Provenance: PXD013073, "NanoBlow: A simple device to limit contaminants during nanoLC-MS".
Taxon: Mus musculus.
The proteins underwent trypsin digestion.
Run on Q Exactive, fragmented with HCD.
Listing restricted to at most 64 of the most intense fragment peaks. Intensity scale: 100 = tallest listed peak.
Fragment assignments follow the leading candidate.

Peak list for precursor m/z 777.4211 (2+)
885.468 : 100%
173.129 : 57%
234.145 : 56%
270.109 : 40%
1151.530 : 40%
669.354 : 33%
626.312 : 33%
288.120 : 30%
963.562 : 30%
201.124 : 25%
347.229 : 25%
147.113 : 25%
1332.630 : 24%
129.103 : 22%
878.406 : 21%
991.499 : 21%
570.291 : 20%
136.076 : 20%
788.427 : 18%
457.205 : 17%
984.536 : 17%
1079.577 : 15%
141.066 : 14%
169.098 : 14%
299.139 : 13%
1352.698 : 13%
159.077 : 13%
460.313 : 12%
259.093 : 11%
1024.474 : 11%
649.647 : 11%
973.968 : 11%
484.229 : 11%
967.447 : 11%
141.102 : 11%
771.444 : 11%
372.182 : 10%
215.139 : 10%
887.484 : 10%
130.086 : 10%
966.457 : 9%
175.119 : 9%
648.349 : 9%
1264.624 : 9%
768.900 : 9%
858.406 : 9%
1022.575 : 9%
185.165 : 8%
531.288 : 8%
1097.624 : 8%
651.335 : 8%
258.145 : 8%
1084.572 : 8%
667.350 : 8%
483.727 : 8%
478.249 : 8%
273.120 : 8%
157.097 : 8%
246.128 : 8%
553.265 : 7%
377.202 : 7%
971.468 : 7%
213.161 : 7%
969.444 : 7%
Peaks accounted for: 885.468 is y9; 669.354 is b7; 201.124 is y2-NH3; 147.113 is y1; 129.103 is y1-H2O; 570.291 is b6; 788.427 is y8; 457.205 is b5; 984.536 is y10; 1352.698 is y14-NH3; 130.086 is y1-NH3; 768.900 is prec-NH3^2+; 1097.624 is y11; 273.120 is internal-SGQ; 157.097 is a2; 553.265 is b6-NH3
Proposed peptide: PSSGQLVPGGVVEEAK (good, 90%)
Modified residues: none
Chemical formula: C67H112N18O24
Precursor mass error: +11.6 ppm
Matched intensity: 31%
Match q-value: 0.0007
Protein: 2-iminobutanoate/2-iminopropanoate deaminase (Rida, P52760)
Protein positions: 41-56
Peptide ends: one end was not made by the enzyme